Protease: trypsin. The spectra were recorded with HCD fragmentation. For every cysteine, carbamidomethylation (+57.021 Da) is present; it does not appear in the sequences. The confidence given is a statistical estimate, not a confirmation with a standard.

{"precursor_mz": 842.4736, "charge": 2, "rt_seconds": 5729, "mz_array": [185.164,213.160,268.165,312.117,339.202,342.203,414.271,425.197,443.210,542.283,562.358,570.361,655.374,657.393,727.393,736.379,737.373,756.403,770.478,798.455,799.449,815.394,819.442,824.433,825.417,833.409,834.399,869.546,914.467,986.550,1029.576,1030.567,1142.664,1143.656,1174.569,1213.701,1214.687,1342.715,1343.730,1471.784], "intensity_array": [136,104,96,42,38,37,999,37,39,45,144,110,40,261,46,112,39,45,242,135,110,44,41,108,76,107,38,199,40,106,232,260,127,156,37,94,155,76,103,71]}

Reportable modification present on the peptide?
Yes: deamidation on Q3.

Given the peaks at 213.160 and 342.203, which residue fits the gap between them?
The two peaks differ by 129.043; this matches glutamine (Q) with deamidation, residue mass 129.043.

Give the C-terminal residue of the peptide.
The residue is lysine (K).

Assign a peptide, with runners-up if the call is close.
VLQ[+0.9840]EALCVISGVPGLK
Posterior probability: 0.99

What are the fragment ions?
* 414.271 = y4
* 570.361 = y6
* 657.393 = y7
* 770.478 = y8
* 869.546 = y9
* 1029.576 = y10
* 1142.664 = y11
* 1213.701 = y12
* 1471.784 = y14
* 213.160 = b2
* 342.203 = b3
* 542.283 = b5
* 815.394 = b7
* 914.467 = b8
* 727.393 = y14-H2O 2+
* 185.164 = a2
* 268.165 = int(PGL)

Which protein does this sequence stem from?
Stalled ribosome sensor GCN1 (GCN1, Q92616), residues 642 to 657.

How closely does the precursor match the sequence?
The deviation from the calculated m/z of 842.4711 is +2.9 ppm.